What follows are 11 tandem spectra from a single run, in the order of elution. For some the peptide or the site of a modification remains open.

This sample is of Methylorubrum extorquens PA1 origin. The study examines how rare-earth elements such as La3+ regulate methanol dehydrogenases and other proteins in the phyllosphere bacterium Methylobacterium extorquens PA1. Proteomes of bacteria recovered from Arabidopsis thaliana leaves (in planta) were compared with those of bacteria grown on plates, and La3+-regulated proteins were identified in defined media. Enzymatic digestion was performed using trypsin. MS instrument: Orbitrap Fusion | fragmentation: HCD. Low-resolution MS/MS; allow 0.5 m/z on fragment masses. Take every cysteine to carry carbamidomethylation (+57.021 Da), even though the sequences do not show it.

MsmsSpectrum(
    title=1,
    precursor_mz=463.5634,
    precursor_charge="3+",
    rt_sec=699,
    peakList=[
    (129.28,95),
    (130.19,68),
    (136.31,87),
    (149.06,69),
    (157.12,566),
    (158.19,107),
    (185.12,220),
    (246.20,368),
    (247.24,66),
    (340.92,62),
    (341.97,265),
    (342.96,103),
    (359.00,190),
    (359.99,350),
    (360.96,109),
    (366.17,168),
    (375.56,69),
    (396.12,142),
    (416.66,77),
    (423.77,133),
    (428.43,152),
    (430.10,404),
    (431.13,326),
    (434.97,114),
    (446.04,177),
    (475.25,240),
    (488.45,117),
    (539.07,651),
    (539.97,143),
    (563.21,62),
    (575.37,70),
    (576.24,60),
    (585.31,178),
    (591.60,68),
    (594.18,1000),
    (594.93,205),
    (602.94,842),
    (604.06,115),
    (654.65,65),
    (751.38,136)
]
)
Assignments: a2 or y1-H2O = 157.12 | b2 = 185.12 | y2 = 246.20 | y9+++ = 359.99 | y6++ = 366.17 | y7++ = 423.77 | y8++ = 488.45 | y9++ = 539.07 | b10-H2O++ = 563.21 | y5 = 575.37 | y10++ = 602.94
Proposed sequence: ALQTEDRAEEAR [confident]
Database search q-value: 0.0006; Source protein: Histidine kinase (KEC54_00265, A0AAX3WKV4); Taxon: Methylorubrum extorquens

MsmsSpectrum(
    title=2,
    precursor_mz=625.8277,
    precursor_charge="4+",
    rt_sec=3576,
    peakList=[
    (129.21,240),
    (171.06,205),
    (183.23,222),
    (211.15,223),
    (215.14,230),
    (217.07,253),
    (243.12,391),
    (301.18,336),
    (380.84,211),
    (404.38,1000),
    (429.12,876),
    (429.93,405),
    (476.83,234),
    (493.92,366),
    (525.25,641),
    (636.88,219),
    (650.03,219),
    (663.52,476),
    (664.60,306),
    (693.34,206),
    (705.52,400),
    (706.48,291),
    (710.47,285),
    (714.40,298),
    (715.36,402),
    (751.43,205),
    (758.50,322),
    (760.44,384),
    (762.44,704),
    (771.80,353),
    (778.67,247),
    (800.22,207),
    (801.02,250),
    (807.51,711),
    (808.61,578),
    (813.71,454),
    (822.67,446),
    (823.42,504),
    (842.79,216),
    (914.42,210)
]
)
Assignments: y1-H2O = 129.21 | b2 = 217.07 | y3 = 301.18 | y7++ = 380.84 | y6 = 663.52 | y13++ = 715.36 | y7 = 760.44 | y20+++ = 762.44 | b13++ = 771.80 | b14++ = 822.67
Proposed sequence: TDPLTKYPRPPFETPPQSFPGK [fairly confident]
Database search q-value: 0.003

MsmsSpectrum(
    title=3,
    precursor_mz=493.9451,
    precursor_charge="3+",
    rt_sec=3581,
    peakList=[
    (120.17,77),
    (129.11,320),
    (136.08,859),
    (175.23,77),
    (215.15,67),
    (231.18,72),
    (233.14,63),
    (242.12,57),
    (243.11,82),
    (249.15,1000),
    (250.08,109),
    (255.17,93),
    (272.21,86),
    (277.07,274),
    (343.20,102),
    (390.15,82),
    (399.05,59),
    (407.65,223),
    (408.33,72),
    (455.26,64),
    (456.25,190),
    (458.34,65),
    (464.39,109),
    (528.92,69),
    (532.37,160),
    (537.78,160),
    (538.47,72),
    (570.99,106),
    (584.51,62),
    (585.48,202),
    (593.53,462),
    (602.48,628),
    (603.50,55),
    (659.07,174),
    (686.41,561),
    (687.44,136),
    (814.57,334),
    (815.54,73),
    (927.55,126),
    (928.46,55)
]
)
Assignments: F immonium = 120.17 | Y immonium = 136.08 | y1 = 175.23 | a2 = 249.15 | y2-NH3 = 255.17 | y2 = 272.21 | b2 = 277.07 | y3 = 343.20 | y7++ = 407.65 | y8-H2O++ = 455.26 | y4 = 456.25 | y8++ = 464.39 | y9-H2O++ = 528.92 | y9++ = 537.78 | y5 = 585.48 | y10-H2O++ = 593.53 | y10++ = 602.48 | y11++ = 659.07 | y6 = 686.41 | y6 13C = 687.44 | y7 = 814.57 | y7 13C = 815.54 | y8 = 927.55 | y8 13C = 928.46
Proposed sequence: YIEFIKTELAPR [confident]
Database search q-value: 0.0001; Source protein: PrkA family serine protein kinase (BK022_07615, A0A1S1P685); Taxon: Methylorubrum extorquens

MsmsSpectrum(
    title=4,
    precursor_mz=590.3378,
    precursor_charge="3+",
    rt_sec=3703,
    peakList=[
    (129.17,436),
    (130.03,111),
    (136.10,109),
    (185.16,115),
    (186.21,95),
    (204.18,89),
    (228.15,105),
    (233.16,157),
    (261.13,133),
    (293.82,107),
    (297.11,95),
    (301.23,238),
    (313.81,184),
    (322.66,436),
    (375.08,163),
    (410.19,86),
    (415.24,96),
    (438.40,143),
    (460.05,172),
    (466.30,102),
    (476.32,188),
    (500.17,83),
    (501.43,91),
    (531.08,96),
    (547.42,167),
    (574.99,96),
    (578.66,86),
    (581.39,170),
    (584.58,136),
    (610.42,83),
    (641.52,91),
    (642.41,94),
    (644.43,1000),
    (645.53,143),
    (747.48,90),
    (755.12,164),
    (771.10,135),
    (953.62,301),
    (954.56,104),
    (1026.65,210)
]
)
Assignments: a2 = 233.16 | b2 = 261.13 | y6++ = 322.66 | b3 = 375.08 | y4 = 476.32 | y5 = 547.42 | prec-H2O+++ = 584.58 | y12++ = 641.52 | y6 = 644.43 | y6 13C = 645.53 | y14++ = 755.12 | y9 = 953.62 | y9 13C = 954.56 | b9 = 1026.65
Proposed sequence: MENLSIKPIVPATSLR [confident]
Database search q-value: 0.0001

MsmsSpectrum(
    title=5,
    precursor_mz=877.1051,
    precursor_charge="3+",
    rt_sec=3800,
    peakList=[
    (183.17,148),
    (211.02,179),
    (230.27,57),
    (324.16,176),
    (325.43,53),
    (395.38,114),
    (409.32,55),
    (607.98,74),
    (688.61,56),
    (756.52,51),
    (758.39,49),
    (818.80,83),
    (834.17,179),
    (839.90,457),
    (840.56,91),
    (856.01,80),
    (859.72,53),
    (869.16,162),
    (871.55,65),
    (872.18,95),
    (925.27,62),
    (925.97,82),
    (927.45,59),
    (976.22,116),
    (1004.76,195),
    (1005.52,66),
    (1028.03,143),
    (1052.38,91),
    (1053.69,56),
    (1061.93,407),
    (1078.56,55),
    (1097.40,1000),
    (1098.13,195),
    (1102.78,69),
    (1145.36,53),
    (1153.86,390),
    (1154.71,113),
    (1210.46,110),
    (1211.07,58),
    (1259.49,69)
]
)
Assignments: a2 = 183.17 | b2 = 211.02 | y3++ = 230.27 | b3 = 324.16 | a4 = 409.32 | y23+++ = 839.90 | y15++ = 869.16 | y16++ = 925.27 | y17++ = 976.22 | y18++ = 1004.76 | y19-H2O++ = 1052.38 | y19++ = 1061.93 | y20++ = 1097.40 | y21++ = 1153.86 | y22++ = 1210.46
Proposed sequence: IPLIANGTIDLECGSTTNNADRQR [fairly confident]
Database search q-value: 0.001

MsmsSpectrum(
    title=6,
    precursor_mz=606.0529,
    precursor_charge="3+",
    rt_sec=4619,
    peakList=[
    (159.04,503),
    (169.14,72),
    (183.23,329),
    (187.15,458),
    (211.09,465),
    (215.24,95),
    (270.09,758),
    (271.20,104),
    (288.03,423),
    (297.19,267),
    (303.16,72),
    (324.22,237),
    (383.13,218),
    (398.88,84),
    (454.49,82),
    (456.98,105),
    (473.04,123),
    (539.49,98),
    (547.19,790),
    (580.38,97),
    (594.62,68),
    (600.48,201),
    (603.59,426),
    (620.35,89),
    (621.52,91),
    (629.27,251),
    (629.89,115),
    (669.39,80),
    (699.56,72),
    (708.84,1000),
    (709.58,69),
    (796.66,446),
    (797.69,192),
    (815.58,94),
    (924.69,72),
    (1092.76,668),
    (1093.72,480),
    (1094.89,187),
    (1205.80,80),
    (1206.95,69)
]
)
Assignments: a2 = 159.04 | b2-H2O = 169.14 | b2 = 187.15 | y2 = 303.16 | y7++ = 398.88 | y13+++ = 473.04 | y10++ = 547.19 | y11-H2O++ = 594.62 | y5 = 600.48 | y11++ = 603.59 | y6 = 699.56 | y13++ = 708.84 | y7 = 796.66 | y7 13C = 797.69 | y15++ = 815.58 | y8 = 924.69 | y10 = 1092.76 | y10 13C = 1093.72 | y11 = 1205.80 | y11 13C = 1206.95
Proposed sequence: SVTLPILPAQPVLAIRK [confident]
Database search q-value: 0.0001; Source protein: Alpha-2-macroglobulin family protein (KEC54_08140, A0AAX3WL24); Taxon: Methylorubrum extorquens

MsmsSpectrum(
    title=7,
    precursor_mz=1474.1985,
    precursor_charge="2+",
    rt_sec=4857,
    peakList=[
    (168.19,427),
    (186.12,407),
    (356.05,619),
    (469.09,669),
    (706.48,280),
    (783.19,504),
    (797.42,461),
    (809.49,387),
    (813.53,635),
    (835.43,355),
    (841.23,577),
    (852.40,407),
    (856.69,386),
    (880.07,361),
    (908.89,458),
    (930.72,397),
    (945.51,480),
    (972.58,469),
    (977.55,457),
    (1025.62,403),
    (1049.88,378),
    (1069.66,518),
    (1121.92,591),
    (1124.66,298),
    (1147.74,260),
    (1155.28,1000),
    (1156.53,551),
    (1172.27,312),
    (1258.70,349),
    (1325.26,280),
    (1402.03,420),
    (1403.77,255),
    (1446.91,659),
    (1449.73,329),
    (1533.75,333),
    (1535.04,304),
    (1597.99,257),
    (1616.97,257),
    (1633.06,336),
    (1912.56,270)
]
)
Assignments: b6 = 706.48 | y19++ = 1121.92 | b14-H2O = 1597.99
Proposed sequence: IYNAEDGKFYDVTVWSDEPEELTVK [tentative]

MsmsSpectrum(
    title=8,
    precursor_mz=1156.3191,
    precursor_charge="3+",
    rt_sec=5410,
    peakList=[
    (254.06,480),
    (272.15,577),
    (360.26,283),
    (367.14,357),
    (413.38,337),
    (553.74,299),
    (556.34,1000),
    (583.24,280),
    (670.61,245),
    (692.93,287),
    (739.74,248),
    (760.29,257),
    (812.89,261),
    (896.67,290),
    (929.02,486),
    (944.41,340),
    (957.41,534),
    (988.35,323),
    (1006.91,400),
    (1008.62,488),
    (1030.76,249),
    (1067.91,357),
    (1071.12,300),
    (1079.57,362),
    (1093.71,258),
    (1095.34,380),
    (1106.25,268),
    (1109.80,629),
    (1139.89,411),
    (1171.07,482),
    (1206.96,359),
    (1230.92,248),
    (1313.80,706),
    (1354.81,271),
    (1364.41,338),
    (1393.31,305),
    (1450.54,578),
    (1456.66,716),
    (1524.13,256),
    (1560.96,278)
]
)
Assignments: b3 = 272.15 | y4 = 360.26 | y6 = 556.34 | b10 = 957.41 | y20++ = 1006.91 | y10 = 1008.62 | y21++ = 1071.12 | y11 = 1079.57 | y33+++ = 1095.34 | y23++ = 1171.07 | y27-H2O++ = 1354.81 | b29++ = 1456.66 | y16 = 1560.96
Proposed sequence: LASIALDGTDVASIKPLLKGPTLLAYSSDPVAAAK [fairly confident]
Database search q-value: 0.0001; Source protein: Large ribosomal subunit protein uL10 (rplJ, A9W8N6); Taxon: Methylorubrum extorquens

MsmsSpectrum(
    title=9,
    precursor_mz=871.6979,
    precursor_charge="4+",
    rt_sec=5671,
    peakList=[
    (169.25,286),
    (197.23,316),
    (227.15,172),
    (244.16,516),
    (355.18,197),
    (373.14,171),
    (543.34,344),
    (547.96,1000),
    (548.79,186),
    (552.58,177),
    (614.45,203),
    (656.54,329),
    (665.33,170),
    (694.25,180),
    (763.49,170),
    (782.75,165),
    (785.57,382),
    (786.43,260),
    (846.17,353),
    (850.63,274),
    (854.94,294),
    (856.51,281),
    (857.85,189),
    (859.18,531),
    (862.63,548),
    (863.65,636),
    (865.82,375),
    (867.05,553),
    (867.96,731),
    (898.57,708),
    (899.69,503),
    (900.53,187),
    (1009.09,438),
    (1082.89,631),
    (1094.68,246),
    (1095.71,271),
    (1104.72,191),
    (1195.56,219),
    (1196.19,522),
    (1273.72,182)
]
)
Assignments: y2-NH3 = 227.15 | y2 = 244.16 | y3-H2O = 355.18 | y3 = 373.14 | y5 = 543.34 | y10++ = 547.96 | b10++ = 552.58 | y6 = 656.54 | b13++ or y18-H2O+++ = 694.25 | y7 = 785.57 | y8 = 898.57 | y8 13C = 899.69 | b18++ = 1009.09 | b19++ = 1082.89 | y10 = 1094.68 | b21++ = 1195.56 | b12 = 1273.72
Proposed sequence: TGDTLCDPKDAVILEKMEFPEPVIEIAVEPK [fairly confident]
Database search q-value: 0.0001; Source protein: Elongation factor G (fusA, A9W4P8); Taxon: Methylorubrum extorquens

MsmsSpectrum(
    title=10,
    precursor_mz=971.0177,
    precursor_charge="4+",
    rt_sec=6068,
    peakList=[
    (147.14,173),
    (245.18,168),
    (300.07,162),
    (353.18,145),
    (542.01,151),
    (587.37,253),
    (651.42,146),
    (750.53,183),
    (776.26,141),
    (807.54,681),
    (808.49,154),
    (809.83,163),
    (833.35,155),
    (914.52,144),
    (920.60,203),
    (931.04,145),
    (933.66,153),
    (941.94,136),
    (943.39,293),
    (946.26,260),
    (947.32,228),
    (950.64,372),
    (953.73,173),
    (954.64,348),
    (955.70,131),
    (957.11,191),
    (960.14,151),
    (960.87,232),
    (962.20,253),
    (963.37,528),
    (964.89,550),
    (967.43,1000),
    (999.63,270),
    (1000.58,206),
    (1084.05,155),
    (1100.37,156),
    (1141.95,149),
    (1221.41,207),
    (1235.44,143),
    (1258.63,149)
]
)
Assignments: y1 = 147.14 | y5 = 587.37 | y6 = 750.53 | y7 = 807.54 | y7 13C = 808.49 | y8 = 920.60 | b11 = 999.63 | b11 13C = 1000.58 | y20++ = 1100.37
Proposed sequence: KAAAAAEVSTVPGFLGVIESPEHAVTIADEIGYPVMIK [fairly confident]
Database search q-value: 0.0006; Source protein: propionyl-CoA carboxylase (pccA, Q84FZ0); Taxon: Methylorubrum extorquens

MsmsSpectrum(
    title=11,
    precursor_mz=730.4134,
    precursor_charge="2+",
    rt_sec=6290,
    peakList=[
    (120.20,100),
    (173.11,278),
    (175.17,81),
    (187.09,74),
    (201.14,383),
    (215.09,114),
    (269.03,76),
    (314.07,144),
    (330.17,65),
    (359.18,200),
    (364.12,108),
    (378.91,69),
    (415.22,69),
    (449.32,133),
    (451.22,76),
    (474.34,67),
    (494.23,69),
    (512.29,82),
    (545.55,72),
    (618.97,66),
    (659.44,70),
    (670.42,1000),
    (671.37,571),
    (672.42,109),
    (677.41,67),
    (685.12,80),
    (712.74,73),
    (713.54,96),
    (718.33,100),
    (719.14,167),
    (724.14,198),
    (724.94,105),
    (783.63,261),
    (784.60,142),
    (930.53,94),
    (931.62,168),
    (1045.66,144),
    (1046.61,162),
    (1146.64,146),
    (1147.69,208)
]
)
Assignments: F immonium = 120.20 | a2 = 173.11 | y1 = 175.17 | b2 = 201.14 | y3 = 359.18 | b4 = 415.22 | y4 = 474.34 | b5-H2O = 512.29 | b6-H2O = 659.44 | y6 = 670.42 | y6 13C = 671.37 | b6 = 677.41 | y7 = 783.63 | y7 13C = 784.60 | y8 = 930.53 | y9 = 1045.66 | y10 = 1146.64
Proposed sequence: SLLTDFLPVDALR [confident]
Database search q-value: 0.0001